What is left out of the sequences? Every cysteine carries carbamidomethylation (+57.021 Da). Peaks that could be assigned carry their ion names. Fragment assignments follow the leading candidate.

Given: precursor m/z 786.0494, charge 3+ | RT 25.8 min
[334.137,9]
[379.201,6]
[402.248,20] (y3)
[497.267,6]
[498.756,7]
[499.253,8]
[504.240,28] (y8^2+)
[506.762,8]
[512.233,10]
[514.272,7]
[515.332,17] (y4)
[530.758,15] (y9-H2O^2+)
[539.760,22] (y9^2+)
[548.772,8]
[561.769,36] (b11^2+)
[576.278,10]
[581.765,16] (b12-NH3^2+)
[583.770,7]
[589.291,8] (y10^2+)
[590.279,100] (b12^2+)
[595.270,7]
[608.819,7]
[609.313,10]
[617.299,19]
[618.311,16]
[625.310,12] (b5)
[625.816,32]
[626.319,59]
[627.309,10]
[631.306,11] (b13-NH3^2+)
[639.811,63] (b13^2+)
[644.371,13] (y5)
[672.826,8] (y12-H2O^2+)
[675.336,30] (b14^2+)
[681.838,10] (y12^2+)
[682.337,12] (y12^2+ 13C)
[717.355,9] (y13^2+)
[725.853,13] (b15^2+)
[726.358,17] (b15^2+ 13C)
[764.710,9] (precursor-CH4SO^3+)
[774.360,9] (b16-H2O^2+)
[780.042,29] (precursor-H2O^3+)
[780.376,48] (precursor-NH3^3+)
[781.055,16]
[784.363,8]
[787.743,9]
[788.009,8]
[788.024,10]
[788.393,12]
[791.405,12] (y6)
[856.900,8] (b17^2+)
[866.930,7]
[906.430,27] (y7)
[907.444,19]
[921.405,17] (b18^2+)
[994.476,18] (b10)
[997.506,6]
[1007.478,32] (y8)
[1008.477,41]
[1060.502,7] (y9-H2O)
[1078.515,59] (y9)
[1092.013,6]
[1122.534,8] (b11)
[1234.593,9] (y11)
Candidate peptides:
* VM[Oxidation]IHQPSGGAQGVATDM[Oxidation]EINLR, firm, 99%
Mods: oxidation on M2 and oxidation on M17
Formula: C97H162N30O34S2
Calculated monoisotopic mass: 2355.1311 Da
Precursor error: -2.0 ppm
Explained intensity: 66%
Bond coverage: 12 of 21
Protein: ATP-dependent Clp protease proteolytic subunit (clpP, A0A444VTI9)
Neutral mass: 2355.126 Da

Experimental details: The analysed material came from Flavobacterium sp. F52. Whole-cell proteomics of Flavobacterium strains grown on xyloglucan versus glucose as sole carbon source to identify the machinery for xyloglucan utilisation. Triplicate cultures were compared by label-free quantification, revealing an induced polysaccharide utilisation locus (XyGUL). Conditions of this sample: material: whole cells; medium: minimal A medium with glucose. Cleaved with trypsin. The instrument was Orbitrap Fusion.